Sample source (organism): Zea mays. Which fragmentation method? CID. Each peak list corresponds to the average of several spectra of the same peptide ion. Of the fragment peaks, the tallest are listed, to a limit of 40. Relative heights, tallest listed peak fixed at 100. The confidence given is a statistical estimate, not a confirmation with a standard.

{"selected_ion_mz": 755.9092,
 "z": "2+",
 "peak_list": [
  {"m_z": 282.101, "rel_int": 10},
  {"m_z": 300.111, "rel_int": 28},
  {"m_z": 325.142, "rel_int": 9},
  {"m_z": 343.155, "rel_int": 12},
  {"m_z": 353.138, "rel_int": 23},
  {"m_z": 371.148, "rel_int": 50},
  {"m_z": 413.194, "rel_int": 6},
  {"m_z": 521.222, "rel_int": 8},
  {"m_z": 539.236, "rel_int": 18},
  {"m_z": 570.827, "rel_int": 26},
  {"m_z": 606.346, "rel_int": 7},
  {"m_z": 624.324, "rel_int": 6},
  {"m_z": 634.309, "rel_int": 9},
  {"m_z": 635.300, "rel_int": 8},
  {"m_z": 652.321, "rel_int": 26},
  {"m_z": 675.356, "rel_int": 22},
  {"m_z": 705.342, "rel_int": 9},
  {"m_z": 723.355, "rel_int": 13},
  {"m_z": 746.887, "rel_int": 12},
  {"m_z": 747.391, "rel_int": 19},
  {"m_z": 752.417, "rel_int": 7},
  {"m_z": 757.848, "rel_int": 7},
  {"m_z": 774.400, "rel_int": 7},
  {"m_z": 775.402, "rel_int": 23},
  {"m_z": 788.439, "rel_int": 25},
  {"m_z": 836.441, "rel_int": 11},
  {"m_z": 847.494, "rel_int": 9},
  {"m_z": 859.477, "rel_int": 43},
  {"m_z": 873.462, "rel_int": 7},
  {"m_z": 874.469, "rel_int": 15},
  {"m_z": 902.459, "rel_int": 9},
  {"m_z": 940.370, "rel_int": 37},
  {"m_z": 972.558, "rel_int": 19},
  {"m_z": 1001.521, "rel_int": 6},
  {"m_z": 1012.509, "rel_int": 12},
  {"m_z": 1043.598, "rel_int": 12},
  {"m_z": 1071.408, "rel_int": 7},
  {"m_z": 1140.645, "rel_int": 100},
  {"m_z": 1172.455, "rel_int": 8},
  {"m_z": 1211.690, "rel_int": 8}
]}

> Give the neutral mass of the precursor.
The value is 1509.804 Da, the product of (m/z − 1.00728) and 2.

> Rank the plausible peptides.
PDSAPALAINATIEK (99%)

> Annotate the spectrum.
{"282.101": "b3-H2O", "300.111": "b3", "343.155": "a4", "353.138": "b4-H2O", "371.148": "b4", "521.222": "b6-H2O", "539.236": "b6", "570.827": "y11^2", "606.346": "y12^2", "624.324": "a7", "634.309": "b7-H2O", "652.321": "b7", "675.356": "y6", "705.342": "b8-H2O", "723.355": "b8", "746.887": "parent-H2O^2", "747.391": "parent-NH3^2", "788.439": "y7", "836.441": "b9", "859.477": "y8", "972.558": "y9", "1043.598": "y10", "1140.645": "y11", "1211.690": "y12"}

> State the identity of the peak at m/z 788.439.
m/z 788.439 is labelled y7, which refers to the last 7 residues (INATIEK), charge 1+.

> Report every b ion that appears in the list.
b3, b4, b6, b7, b8 and b9.